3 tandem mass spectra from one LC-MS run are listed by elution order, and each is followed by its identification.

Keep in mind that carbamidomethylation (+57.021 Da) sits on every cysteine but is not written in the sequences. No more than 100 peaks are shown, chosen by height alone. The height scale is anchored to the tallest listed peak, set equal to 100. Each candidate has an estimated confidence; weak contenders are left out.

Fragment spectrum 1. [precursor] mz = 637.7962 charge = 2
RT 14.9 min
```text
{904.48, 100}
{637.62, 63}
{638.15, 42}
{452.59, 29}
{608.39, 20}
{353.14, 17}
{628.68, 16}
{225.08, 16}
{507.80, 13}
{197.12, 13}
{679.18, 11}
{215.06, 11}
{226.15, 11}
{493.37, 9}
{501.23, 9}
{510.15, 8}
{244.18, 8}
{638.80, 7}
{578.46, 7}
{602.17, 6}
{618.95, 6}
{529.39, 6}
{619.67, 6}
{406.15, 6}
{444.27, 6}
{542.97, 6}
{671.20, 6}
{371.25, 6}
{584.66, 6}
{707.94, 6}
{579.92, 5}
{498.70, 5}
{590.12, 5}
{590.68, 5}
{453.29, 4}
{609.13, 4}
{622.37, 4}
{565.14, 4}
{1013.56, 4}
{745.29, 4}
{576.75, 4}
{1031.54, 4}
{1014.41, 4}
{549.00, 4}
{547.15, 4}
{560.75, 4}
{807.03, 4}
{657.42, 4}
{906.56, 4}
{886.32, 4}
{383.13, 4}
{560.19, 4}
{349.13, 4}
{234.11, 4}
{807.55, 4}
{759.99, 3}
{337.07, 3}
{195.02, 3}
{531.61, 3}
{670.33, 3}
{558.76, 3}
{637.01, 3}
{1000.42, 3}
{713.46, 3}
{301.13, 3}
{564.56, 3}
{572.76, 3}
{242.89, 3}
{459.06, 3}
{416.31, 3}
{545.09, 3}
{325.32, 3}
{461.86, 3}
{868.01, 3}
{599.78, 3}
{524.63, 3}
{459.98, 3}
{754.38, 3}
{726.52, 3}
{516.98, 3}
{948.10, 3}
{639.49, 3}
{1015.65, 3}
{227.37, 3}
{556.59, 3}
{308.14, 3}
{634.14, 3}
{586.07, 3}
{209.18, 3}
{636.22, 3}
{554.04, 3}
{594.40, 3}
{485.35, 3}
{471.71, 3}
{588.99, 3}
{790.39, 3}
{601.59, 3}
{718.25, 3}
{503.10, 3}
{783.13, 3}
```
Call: ELQPQADSGDSK, probability 99%
Bond coverage: 7 of 11
What each peak is: 904.48 y9, 452.59 y9++, 608.39 y6, 353.14 b3-H2O, 628.68 parent-H2O++, 225.08 b2-H2O, 507.80 y10-H2O++, 679.18 y7, 215.06 a2, 493.37 y5, 406.15 y4, 371.25 b3, 349.13 y3, 234.11 y2

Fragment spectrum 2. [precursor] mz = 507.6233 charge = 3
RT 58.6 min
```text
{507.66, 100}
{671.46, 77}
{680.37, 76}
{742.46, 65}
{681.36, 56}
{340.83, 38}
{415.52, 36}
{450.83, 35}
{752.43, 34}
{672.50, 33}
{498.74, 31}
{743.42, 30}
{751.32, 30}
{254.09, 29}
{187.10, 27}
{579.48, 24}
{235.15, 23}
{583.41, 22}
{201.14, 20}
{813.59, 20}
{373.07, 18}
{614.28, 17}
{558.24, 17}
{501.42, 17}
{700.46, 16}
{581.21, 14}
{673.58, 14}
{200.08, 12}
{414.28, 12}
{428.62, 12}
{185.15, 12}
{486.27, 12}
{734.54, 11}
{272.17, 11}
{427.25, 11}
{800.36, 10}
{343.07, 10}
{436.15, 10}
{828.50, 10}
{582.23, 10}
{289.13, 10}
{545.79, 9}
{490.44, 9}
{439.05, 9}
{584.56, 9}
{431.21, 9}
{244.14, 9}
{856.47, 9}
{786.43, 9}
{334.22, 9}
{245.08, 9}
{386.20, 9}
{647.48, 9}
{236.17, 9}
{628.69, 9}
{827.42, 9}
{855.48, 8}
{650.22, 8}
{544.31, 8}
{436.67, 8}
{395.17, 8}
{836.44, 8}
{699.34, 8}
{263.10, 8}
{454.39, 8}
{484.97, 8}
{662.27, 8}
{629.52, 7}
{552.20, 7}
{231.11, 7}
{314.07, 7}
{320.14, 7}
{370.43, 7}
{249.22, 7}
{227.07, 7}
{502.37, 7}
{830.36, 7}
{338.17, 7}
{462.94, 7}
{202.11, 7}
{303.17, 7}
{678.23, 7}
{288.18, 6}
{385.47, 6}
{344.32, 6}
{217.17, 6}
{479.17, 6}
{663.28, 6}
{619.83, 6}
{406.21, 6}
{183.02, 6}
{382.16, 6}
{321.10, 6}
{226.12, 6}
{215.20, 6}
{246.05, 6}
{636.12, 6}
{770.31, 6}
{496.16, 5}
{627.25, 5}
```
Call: RGLSSGLVTAALYGR, probability 95%
Bond coverage: 7 of 14
What each peak is: 671.46 b7, 672.50 b7 iso1, 751.32 y7, 579.48 y5, 558.24 b6, 501.42 b5, 414.28 b4, 395.17 y3, 502.37 b5 iso1, 215.20 y2-NH3, 770.31 b8

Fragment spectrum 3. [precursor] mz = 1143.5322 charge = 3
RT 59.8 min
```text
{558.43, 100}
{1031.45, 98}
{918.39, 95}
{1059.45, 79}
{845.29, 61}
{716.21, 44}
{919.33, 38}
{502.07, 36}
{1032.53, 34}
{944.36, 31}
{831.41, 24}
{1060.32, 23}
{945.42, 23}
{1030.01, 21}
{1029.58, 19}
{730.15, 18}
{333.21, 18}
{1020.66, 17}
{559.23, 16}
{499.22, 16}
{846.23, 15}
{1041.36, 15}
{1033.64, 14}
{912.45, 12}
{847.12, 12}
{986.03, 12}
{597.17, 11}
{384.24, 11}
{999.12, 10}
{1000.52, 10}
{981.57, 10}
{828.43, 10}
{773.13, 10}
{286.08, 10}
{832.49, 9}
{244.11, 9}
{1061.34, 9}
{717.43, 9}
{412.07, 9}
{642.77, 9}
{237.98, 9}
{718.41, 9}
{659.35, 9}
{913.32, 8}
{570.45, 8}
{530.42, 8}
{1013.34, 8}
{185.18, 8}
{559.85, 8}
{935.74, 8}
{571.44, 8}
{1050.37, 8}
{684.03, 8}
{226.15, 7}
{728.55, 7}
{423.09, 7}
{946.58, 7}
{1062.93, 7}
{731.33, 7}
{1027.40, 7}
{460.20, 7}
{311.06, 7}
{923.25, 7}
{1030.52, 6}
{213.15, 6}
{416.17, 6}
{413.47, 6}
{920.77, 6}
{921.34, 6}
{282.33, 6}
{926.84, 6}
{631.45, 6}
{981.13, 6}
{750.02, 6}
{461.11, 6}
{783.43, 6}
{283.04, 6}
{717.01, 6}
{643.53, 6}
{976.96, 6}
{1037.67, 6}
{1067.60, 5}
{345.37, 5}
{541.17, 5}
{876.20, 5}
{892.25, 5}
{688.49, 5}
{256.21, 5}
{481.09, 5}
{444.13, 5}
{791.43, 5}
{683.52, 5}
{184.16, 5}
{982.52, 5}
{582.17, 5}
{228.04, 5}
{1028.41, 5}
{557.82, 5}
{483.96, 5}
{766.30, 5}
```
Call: REESPMDVDQPSPSAQDTQSIVISDGTPQGEK, probability 99%
Bond coverage: 16 of 31
What each peak is: 558.43 y5, 1031.45 y10, 918.39 y9, 1059.45 b9, 845.29 b7, 716.21 y7, 919.33 y9 iso1, 502.07 b4, 1032.53 y10 iso1, 944.36 b8, 831.41 y8, 1060.32 b9 iso1, 945.42 b8 iso1, 1029.58 y20++, 730.15 b6 or y14++, 333.21 y3, 846.23 b7 iso1, 986.03 b18++, 286.08 b2, 832.49 y8 iso1, 642.77 b11++, 659.35 y6, 530.42 b9++, 1013.34 y10-H2O, 981.13 y19++, 582.17 b5-NH3

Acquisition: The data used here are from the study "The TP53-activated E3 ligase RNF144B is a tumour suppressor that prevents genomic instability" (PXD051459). Species sampled: Mus musculus. Sample conditions: material: oncogene-expressing (E1A, HRas G12V) mouse embryonic fibroblasts; genotype: Rnf144b knockdown (shRNA); medium: DMEM with 10% FBS. Proteins were cut into peptides with trypsin. Fragmentation was carried out by HCD, with Orbitrap Eclipse as the instrument. The fragment scans are low resolution (about ±0.5 m/z).